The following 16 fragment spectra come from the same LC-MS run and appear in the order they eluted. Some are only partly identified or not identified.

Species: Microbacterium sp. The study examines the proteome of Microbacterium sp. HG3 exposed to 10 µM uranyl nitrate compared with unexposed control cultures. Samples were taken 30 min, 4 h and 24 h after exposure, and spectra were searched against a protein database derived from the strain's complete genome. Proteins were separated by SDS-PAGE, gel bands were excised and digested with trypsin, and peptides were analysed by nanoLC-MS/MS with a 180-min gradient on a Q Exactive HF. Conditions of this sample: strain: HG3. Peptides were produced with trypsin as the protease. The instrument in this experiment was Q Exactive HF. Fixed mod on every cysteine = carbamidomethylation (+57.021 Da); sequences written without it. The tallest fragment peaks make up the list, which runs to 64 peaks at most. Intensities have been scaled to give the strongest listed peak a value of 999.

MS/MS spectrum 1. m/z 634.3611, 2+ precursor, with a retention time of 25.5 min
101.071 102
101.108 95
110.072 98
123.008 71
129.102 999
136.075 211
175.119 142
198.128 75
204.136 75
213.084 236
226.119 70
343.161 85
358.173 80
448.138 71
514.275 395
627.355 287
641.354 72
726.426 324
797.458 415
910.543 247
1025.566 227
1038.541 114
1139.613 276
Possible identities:
1. KNDLAVLGPNAR | secure
Intensity explained: 57%
Annotated peaks:
mz,ion
175.119,y1
514.275,y5
627.355,y6
726.426,y7
797.458,y8
910.543,y9
1025.566,y10
1139.613,y11
358.173,b3
641.354,b6
226.119,b2-NH3
101.108,a1
343.161,NDL internal

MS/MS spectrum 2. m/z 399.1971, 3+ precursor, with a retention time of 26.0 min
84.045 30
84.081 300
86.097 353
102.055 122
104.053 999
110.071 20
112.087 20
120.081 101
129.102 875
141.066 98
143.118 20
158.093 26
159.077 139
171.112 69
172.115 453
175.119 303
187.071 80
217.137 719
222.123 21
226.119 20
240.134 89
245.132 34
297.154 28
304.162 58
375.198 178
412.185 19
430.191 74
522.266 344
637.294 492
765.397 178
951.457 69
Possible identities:
1. MLGEKDFAER | secure
Intensity explained: 74%
Annotated peaks:
mz,ion
175.119,y1
304.162,y2
375.198,y3
522.266,y4
637.294,y5
765.397,y6
951.457,y8
245.132,b2
158.093,y1-NH3
217.137,a2
143.118,LG-CO internal
159.077,GE-CO internal
171.112,LG internal
187.071,GE internal
430.191,GEKD internal
84.045,immonium E-H2O
84.081,immonium K-NH3
86.097,immonium L/I
102.055,immonium E
104.053,immonium M
112.087,immonium R-NH3
120.081,immonium F

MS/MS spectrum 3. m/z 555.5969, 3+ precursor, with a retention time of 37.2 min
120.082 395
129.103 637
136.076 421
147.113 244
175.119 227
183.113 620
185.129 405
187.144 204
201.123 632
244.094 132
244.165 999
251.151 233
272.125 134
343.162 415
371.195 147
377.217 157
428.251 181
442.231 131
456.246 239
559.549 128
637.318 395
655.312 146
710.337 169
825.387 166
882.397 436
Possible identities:
1. LHGFAEANGMTYEPK | probable
Intensity explained: 47%
Annotated peaks:
mz,ion
147.113,y1
244.165,y2
637.318,y5
825.387,y7
251.151,b2
655.312,b6
129.103,y1-H2O
272.125,AEA internal
120.082,immonium F
136.076,immonium Y

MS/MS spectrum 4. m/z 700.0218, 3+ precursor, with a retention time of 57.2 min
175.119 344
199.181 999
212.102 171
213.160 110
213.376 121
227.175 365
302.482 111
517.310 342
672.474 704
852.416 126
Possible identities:
1. IIASAVDDFGEKGYDGATIR | uncertain
Annotated peaks:
mz,ion
175.119,y1
517.310,y5
852.416,y8
227.175,b2
199.181,a2

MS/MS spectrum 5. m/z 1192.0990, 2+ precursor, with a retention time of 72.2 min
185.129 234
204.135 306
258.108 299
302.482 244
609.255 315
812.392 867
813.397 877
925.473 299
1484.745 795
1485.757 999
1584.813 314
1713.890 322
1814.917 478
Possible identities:
1. ALAGEQTEVGFQNLIHDDQIGK | uncertain
Annotated peaks:
mz,ion
204.135,y2
812.392,y7
925.473,y8
1484.745,y13
185.129,b2
258.108,AGE internal
813.397,y7 13C
1485.757,y13 13C

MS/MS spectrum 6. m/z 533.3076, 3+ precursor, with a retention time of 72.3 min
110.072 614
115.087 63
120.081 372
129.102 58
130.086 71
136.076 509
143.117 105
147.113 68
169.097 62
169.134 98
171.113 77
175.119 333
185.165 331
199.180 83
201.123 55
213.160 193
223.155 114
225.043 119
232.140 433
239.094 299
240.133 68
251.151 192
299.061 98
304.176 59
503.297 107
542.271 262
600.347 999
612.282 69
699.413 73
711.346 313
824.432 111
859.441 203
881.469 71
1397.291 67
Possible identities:
1. LVFAGTPAAAVPSLQR | probable
Intensity explained: 37%
Annotated peaks:
mz,ion
175.119,y1
503.297,y4
600.347,y5
699.413,y6
213.160,b2
185.165,a2
240.133,PAA internal
120.081,immonium F

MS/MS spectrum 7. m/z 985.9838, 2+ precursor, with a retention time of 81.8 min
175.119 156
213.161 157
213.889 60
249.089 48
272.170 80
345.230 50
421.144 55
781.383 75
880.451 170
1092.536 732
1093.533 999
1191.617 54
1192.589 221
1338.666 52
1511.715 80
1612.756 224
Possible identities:
1. VLM[+15.9949]TGDFVPDVETGATFR | probable
Intensity explained: 45%
Annotated peaks:
mz,ion
175.119,y1
781.383,y7
880.451,y8
1092.536,y10
1191.617,y11
1338.666,y12
213.161,b2
249.089,M[+15.9949]T internal

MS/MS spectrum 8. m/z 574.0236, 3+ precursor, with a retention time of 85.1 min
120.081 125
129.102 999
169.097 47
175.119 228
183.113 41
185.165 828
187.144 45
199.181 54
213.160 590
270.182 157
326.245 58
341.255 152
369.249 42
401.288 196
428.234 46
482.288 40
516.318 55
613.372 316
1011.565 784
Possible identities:
1. IVLVGVKPAMVPDLLR | probable
Intensity explained: 70%
Annotated peaks:
mz,ion
175.119,y1
401.288,y3
516.318,y4
613.372,y5
1011.565,y9
213.160,b2
326.245,b3
185.165,a2
169.097,PA internal
270.182,LVG internal
369.249,VLVG internal
428.234,KPAM internal

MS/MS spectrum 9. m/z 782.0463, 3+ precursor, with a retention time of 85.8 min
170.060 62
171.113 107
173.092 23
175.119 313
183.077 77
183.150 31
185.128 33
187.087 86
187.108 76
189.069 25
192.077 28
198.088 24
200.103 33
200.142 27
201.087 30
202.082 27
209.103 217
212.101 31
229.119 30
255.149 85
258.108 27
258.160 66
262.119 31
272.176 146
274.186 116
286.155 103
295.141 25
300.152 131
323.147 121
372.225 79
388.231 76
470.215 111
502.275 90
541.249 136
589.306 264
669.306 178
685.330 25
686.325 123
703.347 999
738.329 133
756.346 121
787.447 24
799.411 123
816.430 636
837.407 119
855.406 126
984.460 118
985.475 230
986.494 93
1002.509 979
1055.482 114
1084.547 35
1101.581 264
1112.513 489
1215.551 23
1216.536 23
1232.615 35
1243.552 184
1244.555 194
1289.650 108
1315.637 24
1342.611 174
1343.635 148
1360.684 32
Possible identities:
1. AHNFAQSVEAGMVWLNSNNVR | secure
Intensity explained: 87%
Annotated peaks:
mz,ion
175.119,y1
274.186,y2
388.231,y3
502.275,y4
589.306,y5
703.347,y6
816.430,y7
1002.509,y8
1101.581,y9
1232.615,y10
1289.650,y11
1360.684,y12
209.103,b2
323.147,b3
470.215,b4
541.249,b5
669.306,b6
756.346,b7
855.406,b8
984.460,b9
1055.482,b10
1112.513,b11
1243.552,b12
1342.611,b13
286.155,y5-H2O^2+
685.330,y6-H2O
686.325,y6-NH3
799.411,y7-NH3
985.475,y8-NH3
1084.547,y9-NH3
1343.635,y12-NH3
262.119,b5-H2O^2+
738.329,b7-H2O
837.407,b8-H2O
1215.551,a12
173.092,EA-CO internal
183.077,EA-H2O internal
187.108,SV internal
189.069,GM internal
200.103,AQ internal
201.087,EA internal
202.082,NS internal
229.119,VE internal
258.108,EAG internal
1244.555,b12 13C

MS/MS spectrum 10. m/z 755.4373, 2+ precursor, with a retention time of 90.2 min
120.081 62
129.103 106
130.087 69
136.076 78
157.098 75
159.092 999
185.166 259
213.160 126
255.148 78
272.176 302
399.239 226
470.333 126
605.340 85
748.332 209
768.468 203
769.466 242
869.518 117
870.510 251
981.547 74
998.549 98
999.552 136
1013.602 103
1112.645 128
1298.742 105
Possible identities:
1. IVWLETPSNPLLK | secure
Intensity explained: 55%
Annotated peaks:
mz,ion
470.333,y4
768.468,y7
869.518,y8
998.549,y9
213.160,b2
399.239,b3
129.103,y1-H2O
130.087,y1-NH3
185.166,a2
159.092,immonium W

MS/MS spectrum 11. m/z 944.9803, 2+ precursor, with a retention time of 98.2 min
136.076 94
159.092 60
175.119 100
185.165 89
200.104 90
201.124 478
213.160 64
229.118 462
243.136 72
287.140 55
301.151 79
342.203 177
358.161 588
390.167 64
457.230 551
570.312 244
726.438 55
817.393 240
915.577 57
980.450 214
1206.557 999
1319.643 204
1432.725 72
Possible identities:
1. DIEVLLPEYPTDDLEK | probable
Intensity explained: 90%
Annotated peaks:
mz,ion
817.393,y7
980.450,y8
1206.557,y10
1319.643,y11
1432.725,y12
229.118,b2
358.161,b3
457.230,b4
570.312,b5
201.124,a2
185.165,VL-CO internal
213.160,VL internal
243.136,IE internal
342.203,IEV internal
390.167,PEY internal
136.076,immonium Y

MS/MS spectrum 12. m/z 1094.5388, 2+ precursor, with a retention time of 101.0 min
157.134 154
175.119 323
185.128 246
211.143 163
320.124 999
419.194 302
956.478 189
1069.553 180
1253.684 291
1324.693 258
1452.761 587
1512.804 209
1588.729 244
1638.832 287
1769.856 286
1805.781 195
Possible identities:
1. DGFVMGEGAAALILETEEHAK | probable
Intensity explained: 77%
Annotated peaks:
mz,ion
956.478,y8
1069.553,y9
1253.684,y11
1324.693,y12
1452.761,y14
1638.832,y16
1769.856,y17
320.124,b3
419.194,b4
157.134,AL-CO internal
185.128,AL internal

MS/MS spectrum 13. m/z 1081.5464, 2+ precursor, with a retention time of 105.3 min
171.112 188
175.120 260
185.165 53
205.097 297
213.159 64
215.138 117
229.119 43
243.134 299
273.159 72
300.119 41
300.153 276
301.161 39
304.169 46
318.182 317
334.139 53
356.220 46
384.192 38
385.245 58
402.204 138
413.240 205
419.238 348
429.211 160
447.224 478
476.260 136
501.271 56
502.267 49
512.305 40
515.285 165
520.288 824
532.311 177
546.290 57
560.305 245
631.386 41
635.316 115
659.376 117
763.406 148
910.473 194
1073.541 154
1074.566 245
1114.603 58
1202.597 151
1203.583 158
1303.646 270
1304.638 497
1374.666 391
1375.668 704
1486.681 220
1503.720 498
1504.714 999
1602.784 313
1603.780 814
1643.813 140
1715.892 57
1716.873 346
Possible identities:
1. FGLELVEATEYFKDTPFR | secure
Intensity explained: 59%
Annotated peaks:
mz,ion
175.120,y1
419.238,y3
520.288,y4
635.316,y5
763.406,y6
910.473,y7
1073.541,y8
1202.597,y9
1303.646,y10
1374.666,y11
1503.720,y12
1602.784,y13
1715.892,y14
205.097,b2
318.182,b3
447.224,b4
560.305,b5
659.376,b6
1486.681,y12-NH3
429.211,b4-H2O
532.311,a5
631.386,a6
171.112,GL internal
185.165,LV-CO internal
213.159,LV internal
215.138,LE-CO internal
229.119,VE internal
243.134,LE internal
300.153,GLE internal
356.220,LEL internal
413.240,GLEL internal

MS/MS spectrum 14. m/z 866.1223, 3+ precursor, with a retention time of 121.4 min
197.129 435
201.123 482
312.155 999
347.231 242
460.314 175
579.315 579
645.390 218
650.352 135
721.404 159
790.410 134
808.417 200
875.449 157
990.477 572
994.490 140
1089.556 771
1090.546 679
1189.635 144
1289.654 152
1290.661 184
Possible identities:
1. TVPVDPAVAASWLTVVDDDGQLSIK | probable
Intensity explained: 78%
Annotated peaks:
mz,ion
347.231,y3
460.314,y4
645.390,y6
875.449,y8
990.477,y9
1089.556,y10
1289.654,y12
201.123,b2
1189.635,y23-H2O^2+
197.129,VP internal
312.155,PVD internal
579.315,PVDPAV internal
1290.661,y12 13C

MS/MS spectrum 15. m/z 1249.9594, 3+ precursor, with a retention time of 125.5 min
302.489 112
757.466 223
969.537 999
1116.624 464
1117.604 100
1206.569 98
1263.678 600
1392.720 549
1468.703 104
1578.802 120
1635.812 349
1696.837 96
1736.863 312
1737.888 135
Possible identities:
1. TFIGPEGPRPVSDDVETTLTGWEFFPDALELGVR | probable
Intensity explained: 90%
Annotated peaks:
mz,ion
757.466,y7
969.537,y9
1116.624,y10
1263.678,y11
1392.720,y12
1578.802,y13
1635.812,y14
1736.863,y15
1468.703,b14
1696.837,b16

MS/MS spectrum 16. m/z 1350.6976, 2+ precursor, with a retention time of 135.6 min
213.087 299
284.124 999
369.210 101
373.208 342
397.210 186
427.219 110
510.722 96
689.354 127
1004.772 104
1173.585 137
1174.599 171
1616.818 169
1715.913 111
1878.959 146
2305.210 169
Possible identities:
1. DPALPDTLYVTELVAQGVVNTMPEK | uncertain
Annotated peaks:
mz,ion
373.208,y3
1173.585,y11
213.087,b2
284.124,b3
397.210,b4
427.219,LPDT internal
689.354,PDTLYV internal